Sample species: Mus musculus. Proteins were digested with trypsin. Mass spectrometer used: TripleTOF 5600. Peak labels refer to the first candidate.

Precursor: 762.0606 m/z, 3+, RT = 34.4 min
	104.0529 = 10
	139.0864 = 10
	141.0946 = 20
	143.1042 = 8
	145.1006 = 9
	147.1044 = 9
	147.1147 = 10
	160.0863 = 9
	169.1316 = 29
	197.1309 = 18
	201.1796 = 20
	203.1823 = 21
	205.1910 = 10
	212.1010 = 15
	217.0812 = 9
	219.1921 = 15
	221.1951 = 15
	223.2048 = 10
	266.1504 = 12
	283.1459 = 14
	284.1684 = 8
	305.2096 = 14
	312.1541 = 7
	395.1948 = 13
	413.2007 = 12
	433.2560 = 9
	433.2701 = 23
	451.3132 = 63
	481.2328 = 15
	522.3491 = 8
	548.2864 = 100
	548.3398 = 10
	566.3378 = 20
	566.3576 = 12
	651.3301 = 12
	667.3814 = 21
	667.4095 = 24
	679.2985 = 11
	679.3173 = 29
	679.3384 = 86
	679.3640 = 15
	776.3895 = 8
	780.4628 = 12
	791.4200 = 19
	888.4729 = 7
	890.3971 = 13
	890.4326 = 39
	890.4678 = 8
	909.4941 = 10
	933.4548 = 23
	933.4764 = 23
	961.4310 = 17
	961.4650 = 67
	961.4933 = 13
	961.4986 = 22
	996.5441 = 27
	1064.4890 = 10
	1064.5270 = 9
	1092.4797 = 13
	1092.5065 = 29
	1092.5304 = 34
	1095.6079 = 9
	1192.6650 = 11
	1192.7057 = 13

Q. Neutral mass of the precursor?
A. 2283.160 Da, i.e. (m/z − 1.00728) × 3.

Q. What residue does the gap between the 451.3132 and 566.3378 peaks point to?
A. The difference is 115.0246, which corresponds to aspartate (D), residue mass 115.0269.

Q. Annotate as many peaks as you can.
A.
451.3132	y1 +K[iTRAQ8plex]
566.3378	y2 +D
667.3814	y3 +T
780.4628	y4 +L
996.5441	y6 +SE
1095.6079	y7 +V
1192.6650	y8 +P
433.2701	b1 +[iTRAQ8plex]-Q
548.2864	b2 +D
679.3384	b3 +M
776.3895	b4 +P
890.4326	b5 +N
961.4650	b6 +A
1092.5065	b7 +M
548.3398	y2-H2O
651.3301	a3
933.4764	a6
413.2007	int(PVSE)
104.0529	immonium M
305.2096	intact tag

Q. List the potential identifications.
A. [iTRAQ8plex]-QDMPNAMPVSELTDK[iTRAQ8plex]
Conf.: 0.99

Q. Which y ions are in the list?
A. y1, y2, y3, y4, y6, y7 and y8.